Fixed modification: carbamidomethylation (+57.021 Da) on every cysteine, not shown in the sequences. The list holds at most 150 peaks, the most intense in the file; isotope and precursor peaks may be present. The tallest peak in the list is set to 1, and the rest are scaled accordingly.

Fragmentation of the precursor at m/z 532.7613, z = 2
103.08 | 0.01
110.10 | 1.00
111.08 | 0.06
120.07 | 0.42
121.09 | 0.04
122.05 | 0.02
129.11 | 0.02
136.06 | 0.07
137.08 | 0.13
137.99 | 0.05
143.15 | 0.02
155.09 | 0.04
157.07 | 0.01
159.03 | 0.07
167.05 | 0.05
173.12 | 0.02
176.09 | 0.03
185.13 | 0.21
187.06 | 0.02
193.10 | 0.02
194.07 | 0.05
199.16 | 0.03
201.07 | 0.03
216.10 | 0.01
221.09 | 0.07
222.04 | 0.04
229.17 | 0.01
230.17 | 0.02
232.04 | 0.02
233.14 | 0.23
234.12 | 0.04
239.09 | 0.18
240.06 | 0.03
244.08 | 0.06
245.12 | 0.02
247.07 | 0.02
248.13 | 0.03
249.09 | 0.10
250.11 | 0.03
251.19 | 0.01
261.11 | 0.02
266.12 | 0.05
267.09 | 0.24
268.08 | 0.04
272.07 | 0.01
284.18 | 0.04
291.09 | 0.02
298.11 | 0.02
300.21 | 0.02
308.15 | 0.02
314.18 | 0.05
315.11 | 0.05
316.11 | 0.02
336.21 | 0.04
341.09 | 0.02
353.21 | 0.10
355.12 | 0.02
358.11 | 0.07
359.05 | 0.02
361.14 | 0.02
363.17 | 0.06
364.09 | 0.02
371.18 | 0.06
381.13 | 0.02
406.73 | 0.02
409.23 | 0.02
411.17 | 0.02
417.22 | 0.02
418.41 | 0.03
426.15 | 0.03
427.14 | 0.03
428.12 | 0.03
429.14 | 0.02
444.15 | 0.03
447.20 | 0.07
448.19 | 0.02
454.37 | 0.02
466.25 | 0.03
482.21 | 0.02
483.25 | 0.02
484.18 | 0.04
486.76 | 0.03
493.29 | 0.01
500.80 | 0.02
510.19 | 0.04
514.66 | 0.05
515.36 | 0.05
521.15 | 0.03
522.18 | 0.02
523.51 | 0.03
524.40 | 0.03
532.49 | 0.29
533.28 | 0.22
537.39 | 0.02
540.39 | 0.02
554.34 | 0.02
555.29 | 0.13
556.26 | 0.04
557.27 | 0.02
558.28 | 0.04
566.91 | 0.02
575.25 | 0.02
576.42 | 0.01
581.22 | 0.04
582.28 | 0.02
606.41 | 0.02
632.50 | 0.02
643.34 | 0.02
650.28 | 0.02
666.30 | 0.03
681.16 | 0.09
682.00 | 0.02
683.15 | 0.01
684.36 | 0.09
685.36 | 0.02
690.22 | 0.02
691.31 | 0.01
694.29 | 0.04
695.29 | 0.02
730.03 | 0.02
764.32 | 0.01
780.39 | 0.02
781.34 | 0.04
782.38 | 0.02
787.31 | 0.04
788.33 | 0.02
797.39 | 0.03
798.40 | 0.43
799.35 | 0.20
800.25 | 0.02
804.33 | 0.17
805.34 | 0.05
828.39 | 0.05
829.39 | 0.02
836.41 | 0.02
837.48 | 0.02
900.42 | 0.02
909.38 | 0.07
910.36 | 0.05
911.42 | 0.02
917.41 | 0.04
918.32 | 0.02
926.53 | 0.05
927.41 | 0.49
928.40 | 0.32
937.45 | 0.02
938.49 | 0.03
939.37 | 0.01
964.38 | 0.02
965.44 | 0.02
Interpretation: HENEALWR(+10) - 0.99
Modifications: a heavy SILAC label on R8
Calculated monoisotopic mass: 1063.5075 Da
Mass error: +0.6 ppm
Matched intensity: 35%
Bonds covered: 7 of 7
Protein match: Heat shock factor protein 1 (HSF1, Q00613)
Protein's organism: Homo sapiens
Precursor neutral mass: 1063.508 Da
Order not shown by the fragments: none
Peak assignments:
imm. W: 159.03
y1: 185.13
a2: 239.09
b2-H2O: 249.09
b2: 267.09
y2-H2O or a3: 353.21
b3-H2O: 363.17
y2: 371.18
b3: 381.13
y3-H2O: 466.25
y3: 484.18
b4: 510.19
y4: 555.29
y4 13C: 556.26
b5: 581.22
b5 13C: 582.28
y5: 684.36
y5 13C: 685.36
b6: 694.29
b6 13C: 695.29
y6-NH3: 781.34
y6-NH3 13C: 782.38
y6: 798.40
y6 13C: 799.35
y7-H2O: 909.38
y7: 927.41
y7 13C: 928.40

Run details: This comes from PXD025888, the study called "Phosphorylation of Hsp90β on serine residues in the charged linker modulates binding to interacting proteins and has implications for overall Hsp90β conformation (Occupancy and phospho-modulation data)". Species of origin: Homo sapiens. Human Hsp90β phosphorylation at two linker serines was measured in cultured cell lines by targeted mass spectrometry, and compared across stresses, drugs and cellular compartments. Wild type and a non-phosphorylatable double alanine mutant were also compared for interacting proteins. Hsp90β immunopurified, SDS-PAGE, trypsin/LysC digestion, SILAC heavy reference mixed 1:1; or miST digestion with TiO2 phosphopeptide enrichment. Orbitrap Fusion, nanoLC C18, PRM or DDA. Spectrometer: Orbitrap Fusion. The fragment scans are low resolution (about ±0.5 m/z).